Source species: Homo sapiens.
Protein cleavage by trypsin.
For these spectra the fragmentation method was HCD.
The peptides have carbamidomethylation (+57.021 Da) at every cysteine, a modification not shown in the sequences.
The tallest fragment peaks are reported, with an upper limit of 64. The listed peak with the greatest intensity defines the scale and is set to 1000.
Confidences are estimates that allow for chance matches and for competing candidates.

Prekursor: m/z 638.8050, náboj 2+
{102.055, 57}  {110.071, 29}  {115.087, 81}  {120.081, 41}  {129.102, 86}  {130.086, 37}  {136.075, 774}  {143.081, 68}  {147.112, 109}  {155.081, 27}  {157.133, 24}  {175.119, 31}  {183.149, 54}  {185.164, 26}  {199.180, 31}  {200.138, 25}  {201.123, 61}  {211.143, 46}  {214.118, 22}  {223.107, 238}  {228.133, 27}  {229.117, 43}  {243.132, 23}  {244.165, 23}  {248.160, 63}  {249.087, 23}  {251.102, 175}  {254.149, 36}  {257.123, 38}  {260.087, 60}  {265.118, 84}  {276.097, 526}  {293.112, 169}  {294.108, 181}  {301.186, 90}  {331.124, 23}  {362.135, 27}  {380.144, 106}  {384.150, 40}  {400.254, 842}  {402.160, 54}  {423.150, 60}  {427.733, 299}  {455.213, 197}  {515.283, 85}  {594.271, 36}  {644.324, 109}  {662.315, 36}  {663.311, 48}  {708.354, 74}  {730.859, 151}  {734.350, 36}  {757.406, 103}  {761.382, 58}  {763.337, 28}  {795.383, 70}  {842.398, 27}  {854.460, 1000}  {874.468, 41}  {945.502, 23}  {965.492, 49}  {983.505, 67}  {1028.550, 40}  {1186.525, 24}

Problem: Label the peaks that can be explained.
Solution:
| m/z | ion |
|---|---|
| 147.112 | y1 |
| 400.254 | y4 |
| 515.283 | y5 |
| 644.324 | y6 |
| 757.406 | y7 |
| 854.460 | y8 |
| 427.733 | y8++ |
| 983.505 | y9 |
| 294.108 | b2 |
| 423.150 | b3 |
| 129.102 | y1-H2O |
| 130.086 | y1-NH3 |
| 965.492 | y9-H2O |
| 276.097 | b2-H2O |
| 155.081 | int. PG |
| 183.149 | int. PL-CO |
| 211.143 | int. PL |
| 243.132 | int. LE |
| 254.149 | int. PGV |
| 265.118 | int. YE-CO |
| 293.112 | int. YE |
| 455.213 | int. PLED |
| 102.055 | Imm-E |
| 136.075 | Imm-Y |

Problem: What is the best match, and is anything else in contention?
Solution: (carb)-SYEPLEDPGVK
Match confidence: 99%

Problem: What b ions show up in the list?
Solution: b2 and b3.

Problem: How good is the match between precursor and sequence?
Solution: The calculated m/z equals 638.8064; accordingly, the error equals -2.2 ppm.

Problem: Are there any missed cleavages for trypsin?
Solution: It has none.